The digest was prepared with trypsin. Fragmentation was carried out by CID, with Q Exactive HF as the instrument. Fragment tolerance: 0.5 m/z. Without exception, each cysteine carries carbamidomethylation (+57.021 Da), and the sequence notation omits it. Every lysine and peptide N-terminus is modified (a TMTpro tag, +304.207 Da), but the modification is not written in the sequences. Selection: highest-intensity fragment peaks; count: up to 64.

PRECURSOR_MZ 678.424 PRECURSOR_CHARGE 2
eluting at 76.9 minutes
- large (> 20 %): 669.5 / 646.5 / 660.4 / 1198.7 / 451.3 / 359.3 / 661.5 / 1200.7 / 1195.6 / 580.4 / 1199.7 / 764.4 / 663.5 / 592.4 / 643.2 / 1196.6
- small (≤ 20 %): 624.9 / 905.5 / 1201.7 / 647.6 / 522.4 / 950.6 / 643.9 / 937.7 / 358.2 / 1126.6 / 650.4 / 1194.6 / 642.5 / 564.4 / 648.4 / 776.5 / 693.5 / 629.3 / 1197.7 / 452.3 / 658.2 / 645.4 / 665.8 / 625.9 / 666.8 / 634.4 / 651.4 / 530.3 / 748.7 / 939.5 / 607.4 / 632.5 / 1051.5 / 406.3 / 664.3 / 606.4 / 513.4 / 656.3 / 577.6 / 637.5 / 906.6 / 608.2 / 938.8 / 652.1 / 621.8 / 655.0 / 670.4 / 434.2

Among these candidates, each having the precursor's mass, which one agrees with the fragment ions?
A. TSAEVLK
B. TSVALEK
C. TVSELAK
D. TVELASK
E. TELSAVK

B fits best.

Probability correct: 95%
Matched peaks: 406.3: b(1)+, 434.2: y(1)-NH3+, 451.3: y(1)+, 452.3: y(1)+ 13C, 564.4: a(3)+, 580.4: y(2)+, 592.4: b(3)+, 645.4: b(4)-H2O+, 663.5: b(4)+, 664.3: b(4)+ 13C, 669.5: p-H2O++, 693.5: y(3)+, 764.4: y(4)+, 776.5: b(5)+, 905.5: b(6)+, 906.6: b(6)+ 13C, 950.6: y(6)+